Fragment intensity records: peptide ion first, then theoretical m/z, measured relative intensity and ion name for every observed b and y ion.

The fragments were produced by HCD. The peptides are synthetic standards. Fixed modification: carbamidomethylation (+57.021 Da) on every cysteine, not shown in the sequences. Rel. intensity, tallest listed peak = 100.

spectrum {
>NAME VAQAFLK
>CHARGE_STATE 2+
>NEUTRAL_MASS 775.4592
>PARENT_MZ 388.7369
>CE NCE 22
idx|质荷比|相对强度|归属
1|147.1128|10|y1
2|171.1128|51|b2
3|260.1969|6|y2
4|299.1714|6|b3
5|303.6841|8|y5^2
6|339.2027|7|y6^2
7|370.2085|3|b4
8|407.2653|5|y3
9|478.3024|26|y4
10|517.2769|2|b5
11|606.3610|100|y5
12|630.3610|2|b6
13|677.3981|93|y6
}

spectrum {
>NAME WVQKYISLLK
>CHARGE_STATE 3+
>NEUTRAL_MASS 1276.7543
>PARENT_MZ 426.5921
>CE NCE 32
idx|质荷比|相对强度|归属
1|147.1128|77|y1
2|230.6601|2|y4^2
3|260.1969|65|y2
4|286.1550|11|b2
5|373.2809|20|y3
6|414.2136|11|b3
7|432.7813|8|y7^2
8|460.3130|100|y4
9|496.8106|3|y8^2
10|542.3085|6|b4
11|546.3448|11|y9^2
12|573.3970|51|y5
13|705.3719|13|b5
14|736.4603|64|y6
15|864.5553|47|y7
16|992.6139|4|y8
}

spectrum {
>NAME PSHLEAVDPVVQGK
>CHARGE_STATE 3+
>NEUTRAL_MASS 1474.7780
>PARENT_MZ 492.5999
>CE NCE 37
idx|质荷比|相对强度|归属
1|147.1128|32|y1
2|185.0921|20|b2
3|204.1343|43|y2
4|282.6425|44|b5^2
5|314.1949|71|y6^2
6|318.1610|51|b6^2
7|322.1510|53|b3
8|332.1928|52|y3
9|371.7083|4|y7^2
10|425.2087|5|b8^2
11|431.2613|100|y4
12|435.2350|29|b4
13|530.3297|43|y5
14|564.2776|46|b5
15|627.3824|88|y6
16|635.3148|90|b6
17|734.3832|11|b7
18|742.4094|18|y7
19|849.4101|21|b8
}

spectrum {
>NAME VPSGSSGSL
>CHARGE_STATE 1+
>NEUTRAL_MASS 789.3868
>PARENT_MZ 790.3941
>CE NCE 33
idx|质荷比|相对强度|归属
1|132.1019|1|y1
2|197.1284|22|b2
3|219.1339|6|y2
4|276.1554|4|y3
5|284.1605|9|b3
6|341.1819|13|b4
7|363.1874|5|y4
8|428.2140|16|b5
9|450.2195|4|y5
10|507.2409|8|y6
11|515.2460|8|b6
12|572.2675|8|b7
13|594.2729|9|y7
14|659.2995|12|b8
15|691.3257|100|y8
}

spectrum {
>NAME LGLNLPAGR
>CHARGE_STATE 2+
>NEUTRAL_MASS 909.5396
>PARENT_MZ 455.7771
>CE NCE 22
idx|质荷比|相对强度|归属
1|171.1128|7|b2
2|175.1190|1|y1
3|200.6188|1|y4^2
4|232.1404|1|y2
5|257.1608|1|y5^2
6|284.1969|9|b3
7|303.1775|2|y3
8|314.1823|1|y6^2
9|370.7243|13|y7^2
10|398.2398|20|b4
11|399.2350|6|y8^2
12|400.2303|100|y4
13|511.3239|15|b5
14|513.3143|20|y5
15|608.3766|1|b6
16|627.3573|36|y6
17|679.4138|1|b7
18|736.4352|1|b8
19|740.4413|5|y7
20|797.4628|15|y8
}

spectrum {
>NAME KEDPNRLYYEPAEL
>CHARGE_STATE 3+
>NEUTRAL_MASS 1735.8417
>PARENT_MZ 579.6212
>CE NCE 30
idx|质荷比|相对强度|归属
1|132.1019|51|y1
2|258.1448|1|b2
3|261.1445|7|y2
4|332.1816|1|y3
5|373.1718|16|b3
6|427.2299|2|b7^2
7|429.2344|6|y4
8|508.7616|7|b8^2
9|590.2933|19|b9^2
10|654.8146|100|b10^2
11|703.3409|25|b11^2
12|738.8595|64|b12^2
13|740.3594|1|y12^2
14|740.3686|1|b6
15|803.3808|37|b13^2
16|853.4526|2|b7
17|1016.5160|4|b8
18|1179.5793|2|b9
19|1308.6219|8|b10
}

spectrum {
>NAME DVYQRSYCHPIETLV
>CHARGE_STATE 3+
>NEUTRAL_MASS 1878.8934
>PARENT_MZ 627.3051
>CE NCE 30
idx|质荷比|相对强度|归属
1|118.0863|100|y1
2|215.1026|7|b2
3|231.1703|16|y2
4|605.2589|34|b9^2
5|653.7853|17|b10^2
6|662.3256|3|b5
7|710.3273|45|b11^2
8|774.8486|99|b12^2
9|825.3725|98|b13^2
10|833.4063|3|y13^2
11|881.9145|24|b14^2
12|1072.4517|8|b8
13|1209.5106|29|b9
}

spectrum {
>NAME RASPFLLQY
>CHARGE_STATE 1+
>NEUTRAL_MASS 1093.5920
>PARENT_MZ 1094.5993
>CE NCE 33
idx|质荷比|相对强度|归属
1|182.0812|38|y1
2|310.1397|100|y2
3|315.1775|45|b3
4|780.4291|37|y6
5|785.4669|42|b7
6|913.5254|100|b8
}

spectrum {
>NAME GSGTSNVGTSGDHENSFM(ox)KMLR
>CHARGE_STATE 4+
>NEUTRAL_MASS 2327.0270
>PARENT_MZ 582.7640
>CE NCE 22
idx|质荷比|相对强度|归属
1|145.0608|30|b2
2|175.1190|2|y1
3|202.0822|6|b3
4|303.1299|17|b4
5|390.1619|3|b5
6|523.2379|4|y13^3
7|556.9205|2|y14^3
8|575.9276|86|y15^3
9|603.2733|9|b7
10|608.9504|27|y16^3
11|646.9647|29|y17^3
12|675.9754|100|y18^3
13|709.6580|31|y19^3
14|728.6651|99|y20^3
15|740.8372|4|y12^2
16|784.3532|9|y13^2
17|834.8771|7|y14^2
18|863.3878|32|y15^2
19|912.9220|4|y16^2
}